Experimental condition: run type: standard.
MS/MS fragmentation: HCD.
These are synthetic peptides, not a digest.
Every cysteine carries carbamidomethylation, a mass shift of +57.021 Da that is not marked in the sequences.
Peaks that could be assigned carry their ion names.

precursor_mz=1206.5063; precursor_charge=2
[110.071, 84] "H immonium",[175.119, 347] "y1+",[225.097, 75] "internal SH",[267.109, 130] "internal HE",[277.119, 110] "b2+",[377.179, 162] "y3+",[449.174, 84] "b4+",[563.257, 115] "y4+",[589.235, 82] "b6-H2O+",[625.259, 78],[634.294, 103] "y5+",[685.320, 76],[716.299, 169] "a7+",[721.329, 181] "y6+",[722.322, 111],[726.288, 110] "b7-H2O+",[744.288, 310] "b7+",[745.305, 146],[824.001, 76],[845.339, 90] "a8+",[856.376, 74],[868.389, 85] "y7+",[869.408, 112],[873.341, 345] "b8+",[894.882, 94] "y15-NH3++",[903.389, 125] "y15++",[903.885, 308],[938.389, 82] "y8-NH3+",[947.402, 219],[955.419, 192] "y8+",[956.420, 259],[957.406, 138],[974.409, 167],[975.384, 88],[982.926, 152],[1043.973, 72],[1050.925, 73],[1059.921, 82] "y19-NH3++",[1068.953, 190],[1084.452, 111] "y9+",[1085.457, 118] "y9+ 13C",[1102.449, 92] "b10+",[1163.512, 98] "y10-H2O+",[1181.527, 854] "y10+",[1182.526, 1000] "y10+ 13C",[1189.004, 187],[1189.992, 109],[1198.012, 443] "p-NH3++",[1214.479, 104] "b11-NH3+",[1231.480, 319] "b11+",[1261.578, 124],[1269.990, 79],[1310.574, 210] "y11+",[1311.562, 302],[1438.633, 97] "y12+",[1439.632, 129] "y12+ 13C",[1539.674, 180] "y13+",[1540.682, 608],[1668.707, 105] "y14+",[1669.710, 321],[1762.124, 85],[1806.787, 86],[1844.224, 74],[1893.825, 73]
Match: FEGDASHETQEPESFSAWSDR
ID confidence: 0.99
Close rivals: n/a
Modifications: none | Formula: C103H142N28O40 | Monoisotopic mass: 2410.9938 Da | Precursor mass error: +1.8 ppm | Matched intensity: 62% | Bonds covered: 16 of 20 | Measured neutral mass: 2410.998 Da | Residues the ladder does not order: F1-E2, G3-D4, A5-S6, S19-D20